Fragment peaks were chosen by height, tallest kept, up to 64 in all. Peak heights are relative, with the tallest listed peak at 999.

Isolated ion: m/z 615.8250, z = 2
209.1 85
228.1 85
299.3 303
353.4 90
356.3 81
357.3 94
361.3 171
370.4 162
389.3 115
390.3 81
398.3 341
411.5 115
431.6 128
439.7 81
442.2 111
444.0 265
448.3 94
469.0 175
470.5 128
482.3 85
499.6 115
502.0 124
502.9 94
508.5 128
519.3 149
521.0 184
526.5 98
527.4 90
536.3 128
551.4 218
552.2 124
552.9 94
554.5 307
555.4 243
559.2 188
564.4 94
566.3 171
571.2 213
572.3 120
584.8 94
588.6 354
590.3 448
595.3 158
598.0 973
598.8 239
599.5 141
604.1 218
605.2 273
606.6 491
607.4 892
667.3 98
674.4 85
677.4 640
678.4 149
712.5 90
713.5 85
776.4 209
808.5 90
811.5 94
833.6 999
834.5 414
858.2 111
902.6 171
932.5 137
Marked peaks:
y3 361.3
y5 519.3
y6 590.3
y7 677.4
y8 776.4
y9 833.6
y10 932.5
b3 228.1
b4 299.3
b5 398.3
b7 554.5
b9 712.5
b7-18 536.3
a5 370.4
prec-18^2 606.6
y7 iso1 678.4
y9 iso1 834.5
Proposed sequence: VGAAVGVSAGTGER
Confidence: firm
PTMs: none
Elemental formula: C50H87N17O19
Monoisotopic mass: 1229.6364 Da
Explained intensity: 39%
Observed mass: 1229.635 Da

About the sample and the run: Species listed for the study: Bathymodiolus thermophilus and Bathymodiolus azoricus. Recorded for this sample: material: gill tissue. The digestion used trypsin. Low-resolution MS/MS; allow 0.5 m/z on fragment masses.